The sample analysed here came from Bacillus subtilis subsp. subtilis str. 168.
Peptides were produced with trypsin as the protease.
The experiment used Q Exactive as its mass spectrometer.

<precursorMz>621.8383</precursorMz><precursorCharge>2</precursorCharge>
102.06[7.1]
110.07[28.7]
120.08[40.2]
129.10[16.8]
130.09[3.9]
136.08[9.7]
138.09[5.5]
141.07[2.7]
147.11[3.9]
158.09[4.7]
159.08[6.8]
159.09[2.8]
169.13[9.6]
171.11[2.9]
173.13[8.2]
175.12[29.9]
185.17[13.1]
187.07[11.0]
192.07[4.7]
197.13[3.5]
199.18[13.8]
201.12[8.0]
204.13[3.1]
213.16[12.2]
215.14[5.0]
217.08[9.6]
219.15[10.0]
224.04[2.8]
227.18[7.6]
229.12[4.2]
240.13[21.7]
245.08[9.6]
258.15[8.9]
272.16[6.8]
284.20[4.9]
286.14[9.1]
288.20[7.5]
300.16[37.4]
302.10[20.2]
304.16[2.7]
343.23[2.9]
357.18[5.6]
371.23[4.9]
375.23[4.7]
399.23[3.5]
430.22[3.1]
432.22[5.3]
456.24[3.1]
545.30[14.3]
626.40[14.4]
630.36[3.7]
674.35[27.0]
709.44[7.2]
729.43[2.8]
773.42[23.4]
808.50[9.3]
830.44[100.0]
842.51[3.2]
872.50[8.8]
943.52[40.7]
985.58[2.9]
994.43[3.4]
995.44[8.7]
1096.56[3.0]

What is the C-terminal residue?
That is arginine (R).

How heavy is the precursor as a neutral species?
Mass (neutral) 1241.662 Da, computed as (m/z − 1.00728) × 2.

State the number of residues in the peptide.
11 residues.

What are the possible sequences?
ADILGVEIQER
Match confidence: 99%

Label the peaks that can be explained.
  830.44 y7+
  943.52 y8+
  300.16 b3+
  175.12 y1+
  674.35 y5+
  773.42 y6+
  545.30 y4+
  199.18 int(IL-CO)
  187.07 b2+
  201.12 int(DI-CO)
  227.18 int(IL)
  102.06 immonium E
  272.16 a3+
  159.08 a2+
  432.22 y3+
  284.20 int(ILG)
  158.09 y1-NH3+
  229.12 int(DI)
  399.23 int(DILG)
  171.11 int(LG)
  304.16 y2+

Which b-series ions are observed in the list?
b2 and b3.

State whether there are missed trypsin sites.
The peptide contains none.